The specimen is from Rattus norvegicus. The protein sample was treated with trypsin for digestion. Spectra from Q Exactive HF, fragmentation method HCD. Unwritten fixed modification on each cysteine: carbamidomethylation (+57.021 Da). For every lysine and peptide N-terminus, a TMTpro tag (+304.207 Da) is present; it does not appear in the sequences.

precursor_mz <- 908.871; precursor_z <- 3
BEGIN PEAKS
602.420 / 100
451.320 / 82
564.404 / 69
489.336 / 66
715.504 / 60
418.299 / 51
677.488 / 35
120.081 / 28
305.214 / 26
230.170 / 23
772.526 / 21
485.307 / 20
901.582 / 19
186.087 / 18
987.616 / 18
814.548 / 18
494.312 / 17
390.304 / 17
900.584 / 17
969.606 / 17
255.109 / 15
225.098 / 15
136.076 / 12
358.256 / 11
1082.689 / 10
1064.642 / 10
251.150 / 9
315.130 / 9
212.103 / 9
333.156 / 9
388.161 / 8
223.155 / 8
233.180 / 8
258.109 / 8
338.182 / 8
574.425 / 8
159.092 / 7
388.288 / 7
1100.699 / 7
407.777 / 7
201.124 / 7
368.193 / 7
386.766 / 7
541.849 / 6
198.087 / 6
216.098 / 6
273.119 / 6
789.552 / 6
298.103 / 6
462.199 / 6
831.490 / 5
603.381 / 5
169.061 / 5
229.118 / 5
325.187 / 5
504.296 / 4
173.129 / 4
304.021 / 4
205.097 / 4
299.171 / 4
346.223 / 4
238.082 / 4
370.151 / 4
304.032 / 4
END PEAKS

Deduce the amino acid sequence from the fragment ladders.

Neutral mass 2723.591 Da (precursor m/z 908.871, 3+).

Starting from water plus a proton (19.018), the y series reads from the C-terminus:
y1 451.320: +432.302 = K(+304.21)
y2 564.404: +113.084 = L/I
y3 677.488: +113.084 = L/I
y4 814.548: +137.060 = H
y5 901.582: +87.034 = S
y6 1064.642: +163.060 = Y
Difference between MH+ and the last y ion: 1659.96 = a gap, left open

Series: b; read from: N-terminus; start: a proton (1.007):
b1 418.299: +417.292 = L/I with the terminal +304.21
b2 489.336: +71.037 = A
b3 602.420: +113.084 = L/I
b4 715.504: +113.084 = L/I
b5 772.526: +57.022 = G
b6 900.584: +128.058 = Q
b7 987.616: +87.032 = S
b8 1100.699: +113.083 = L/I

Given the precursor mass, the b ion at 1100.699 and the y ion at 1064.642 break bonds that are 560.26 apart: a gap, left open

These steps get as far as LALLGQSL<560.26>YSHLLK, leaving the gaps open. Read L as L or I.

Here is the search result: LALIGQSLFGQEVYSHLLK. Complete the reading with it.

- FGQEV: calculated 560.259, observed 560.26
Its calculated mass is 2723.587 Da, and the precursor gives 2723.591.

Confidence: very strong
Ions assigned: 451.320 [y1]; 564.404 [y2]; 677.488 [y3]; 814.548 [y4]; 407.777 [y4^2]; 901.582 [y5]; 1064.642 [y6]; 418.299 [b1]; 489.336 [b2]; 602.420 [b3]; 715.504 [b4]; 772.526 [b5]; 900.584 [b6]; 987.616 [b7]; 1100.699 [b8]; 969.606 [b7-H2O]; 1082.689 [b8-H2O]; 390.304 [a1]; 574.425 [a3]; 173.129 [internal SL-CO]; 186.087 [internal GQ]; 198.087 [internal QS-H2O]; 201.124 [internal SL]; 205.097 [internal FG]; 216.098 [internal QS]; 223.155 [internal HL-CO]; 225.098 [internal SH]; 229.118 [internal EV]; 251.150 [internal HL]; 255.109 [internal GQS-H2O]; 258.109 [internal QE]; 273.119 [internal GQS]; 299.171 [internal IGQ]; 315.130 [internal GQE]; 333.156 [internal FGQ]; 338.182 [internal SHL]; 370.151 [internal YSH-H2O]; 388.161 [internal YSH]; 462.199 [internal FGQE]; 120.081 [immonium F]; 136.076 [immonium Y]; 305.214 [tag ion]